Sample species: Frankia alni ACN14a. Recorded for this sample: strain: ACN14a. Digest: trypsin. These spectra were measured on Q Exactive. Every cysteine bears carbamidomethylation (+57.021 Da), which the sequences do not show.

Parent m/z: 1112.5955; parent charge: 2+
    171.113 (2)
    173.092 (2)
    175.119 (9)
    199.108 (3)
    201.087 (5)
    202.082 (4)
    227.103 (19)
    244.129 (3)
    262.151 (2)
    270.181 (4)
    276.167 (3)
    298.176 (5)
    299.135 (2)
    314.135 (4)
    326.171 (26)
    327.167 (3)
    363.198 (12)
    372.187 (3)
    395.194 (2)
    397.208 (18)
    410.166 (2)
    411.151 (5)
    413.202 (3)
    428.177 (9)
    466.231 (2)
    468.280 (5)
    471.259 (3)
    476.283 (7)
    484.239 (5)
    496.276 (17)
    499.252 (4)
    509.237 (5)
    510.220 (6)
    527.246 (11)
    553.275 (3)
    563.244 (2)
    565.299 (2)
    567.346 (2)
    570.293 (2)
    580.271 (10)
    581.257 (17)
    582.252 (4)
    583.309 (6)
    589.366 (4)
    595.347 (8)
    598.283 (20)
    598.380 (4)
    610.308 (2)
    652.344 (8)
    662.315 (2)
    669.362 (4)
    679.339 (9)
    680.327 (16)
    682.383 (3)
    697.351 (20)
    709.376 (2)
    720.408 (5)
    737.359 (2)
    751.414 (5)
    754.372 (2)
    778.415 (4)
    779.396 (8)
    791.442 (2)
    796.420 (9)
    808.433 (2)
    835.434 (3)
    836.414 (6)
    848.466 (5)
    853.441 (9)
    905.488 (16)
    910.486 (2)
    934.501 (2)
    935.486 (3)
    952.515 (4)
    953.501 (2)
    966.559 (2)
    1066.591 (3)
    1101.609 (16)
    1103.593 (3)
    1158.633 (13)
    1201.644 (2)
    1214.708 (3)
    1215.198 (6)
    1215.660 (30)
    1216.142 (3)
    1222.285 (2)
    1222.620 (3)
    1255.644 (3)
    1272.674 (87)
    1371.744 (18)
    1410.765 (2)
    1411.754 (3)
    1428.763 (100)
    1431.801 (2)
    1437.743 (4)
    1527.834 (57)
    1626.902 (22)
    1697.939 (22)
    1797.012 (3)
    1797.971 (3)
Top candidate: NSPEVAVVGVGGGPVGGAMLLSTR, very high, 99%
Modified residues: none; Chemical formula: C95H162N28O31S; Error: +3.7 ppm; Intensity explained: 84%; Bond coverage: 21 of 23; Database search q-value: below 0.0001; Species: Frankia alni; Observed mass: 2223.176 Da; Residues the ladder does not order: N1-S2, P14-V15
Marked peaks:
- internal VA, 171.113
- y1, 175.119
- internal PE-CO, 199.108
- b2, 202.082
- internal PE, 227.103
- internal VAV, 270.181
- y2, 276.167
- b3, 299.135
- internal SPE, 314.135
- internal PEV, 326.171
- y3, 363.198
- internal PEVA, 397.208
- b4-H2O, 410.166
- b4-NH3, 411.151
- internal SPEV, 413.202
- b4, 428.177
- y4, 476.283
- internal PEVAV, 496.276
- a5, 499.252
- b5-H2O, 509.237
- b5-NH3, 510.220
- b5, 527.246
- b6-H2O, 580.271
- b6-NH3, 581.257
- y5, 589.366
- internal PEVAVV, 595.347
- b6, 598.283
- a7, 669.362
- b7-H2O, 679.339
- b7-NH3, 680.327
- b7, 697.351
- y6, 720.408
- b8-H2O, 778.415
- b8-NH3, 779.396
- y7, 791.442
- b8, 796.420
- b9-H2O, 835.434
- b9-NH3, 836.414
- y8, 848.466
- b9, 853.441
- y9, 905.488
- b10-H2O, 934.501
- b10-NH3, 935.486
- b10, 952.515
- y11, 1101.609
- parent-H2O++, 1103.593
- y12, 1158.633
- y13, 1215.660
- y14-NH3, 1255.644
- y14, 1272.674
- y15, 1371.744
- y16-H2O, 1410.765
- y16, 1428.763
- y17, 1527.834
- y18, 1626.902
- y19, 1697.939
- y20, 1797.012